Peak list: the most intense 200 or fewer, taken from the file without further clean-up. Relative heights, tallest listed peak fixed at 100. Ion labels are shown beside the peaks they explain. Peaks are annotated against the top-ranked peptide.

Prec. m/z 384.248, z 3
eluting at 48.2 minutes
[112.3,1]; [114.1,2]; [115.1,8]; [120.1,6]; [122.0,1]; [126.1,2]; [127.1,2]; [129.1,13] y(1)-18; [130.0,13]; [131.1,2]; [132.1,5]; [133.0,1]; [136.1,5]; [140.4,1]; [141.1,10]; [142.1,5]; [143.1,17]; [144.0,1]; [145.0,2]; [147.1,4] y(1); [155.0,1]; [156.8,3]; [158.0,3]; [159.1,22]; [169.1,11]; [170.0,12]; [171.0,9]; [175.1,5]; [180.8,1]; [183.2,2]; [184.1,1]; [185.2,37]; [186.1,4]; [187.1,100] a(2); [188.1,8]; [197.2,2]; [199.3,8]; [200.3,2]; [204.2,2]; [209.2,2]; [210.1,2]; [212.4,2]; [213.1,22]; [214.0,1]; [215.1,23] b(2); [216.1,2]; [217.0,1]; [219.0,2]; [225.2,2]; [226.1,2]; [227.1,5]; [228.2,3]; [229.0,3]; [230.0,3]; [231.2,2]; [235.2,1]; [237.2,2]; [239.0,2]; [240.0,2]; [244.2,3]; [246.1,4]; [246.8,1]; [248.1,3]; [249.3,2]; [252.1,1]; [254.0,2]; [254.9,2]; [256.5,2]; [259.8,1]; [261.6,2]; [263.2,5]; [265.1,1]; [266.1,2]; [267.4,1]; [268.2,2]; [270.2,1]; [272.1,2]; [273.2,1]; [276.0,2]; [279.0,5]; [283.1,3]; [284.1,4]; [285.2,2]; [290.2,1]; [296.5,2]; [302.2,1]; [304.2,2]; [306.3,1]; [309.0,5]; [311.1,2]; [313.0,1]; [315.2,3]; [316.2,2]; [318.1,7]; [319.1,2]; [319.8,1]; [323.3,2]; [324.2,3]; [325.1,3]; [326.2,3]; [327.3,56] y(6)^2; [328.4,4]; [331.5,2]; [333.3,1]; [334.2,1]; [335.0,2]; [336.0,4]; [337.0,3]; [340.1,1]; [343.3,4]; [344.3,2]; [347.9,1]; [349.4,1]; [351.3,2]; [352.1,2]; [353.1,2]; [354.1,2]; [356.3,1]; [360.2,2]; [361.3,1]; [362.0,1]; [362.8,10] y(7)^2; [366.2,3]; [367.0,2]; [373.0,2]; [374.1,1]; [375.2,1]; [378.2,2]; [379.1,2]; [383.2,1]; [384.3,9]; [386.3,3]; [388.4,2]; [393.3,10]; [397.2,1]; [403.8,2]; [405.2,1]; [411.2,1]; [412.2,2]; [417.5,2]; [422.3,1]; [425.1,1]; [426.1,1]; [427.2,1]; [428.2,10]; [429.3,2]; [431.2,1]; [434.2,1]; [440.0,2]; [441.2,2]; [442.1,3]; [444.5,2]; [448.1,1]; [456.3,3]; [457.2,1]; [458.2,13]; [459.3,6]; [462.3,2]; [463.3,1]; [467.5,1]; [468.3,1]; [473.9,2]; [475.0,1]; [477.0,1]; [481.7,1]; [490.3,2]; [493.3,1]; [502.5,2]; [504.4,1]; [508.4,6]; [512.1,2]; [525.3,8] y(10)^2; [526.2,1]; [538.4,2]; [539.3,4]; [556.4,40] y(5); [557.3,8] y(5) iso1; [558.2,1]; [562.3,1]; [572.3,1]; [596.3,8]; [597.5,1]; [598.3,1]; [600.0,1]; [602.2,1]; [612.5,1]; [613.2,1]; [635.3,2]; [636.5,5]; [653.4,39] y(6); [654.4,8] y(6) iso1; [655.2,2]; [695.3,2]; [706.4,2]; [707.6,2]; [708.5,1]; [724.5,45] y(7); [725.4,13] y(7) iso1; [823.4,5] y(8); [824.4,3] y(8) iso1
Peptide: TLIVAPPRVGK
Probability correct: 0.99
Modified residues: none | Elemental formula: C53H95N15O13 | Theoretical neutral mass: 1149.7234 Da | Share of listed intensity explained: 39% | Observed mass: 1149.722 Da | Order not shown by the fragments: P7-G10

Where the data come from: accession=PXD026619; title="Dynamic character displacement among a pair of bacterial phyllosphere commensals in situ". The study covers Rhizobium sp. Leaf68 and Sphingomonas sp. Leaf257. The protease here was trypsin. Tandem mass spectra were obtained on Orbitrap Fusion by means of HCD fragmentation. Fragment m/z values are accurate only to about 0.5.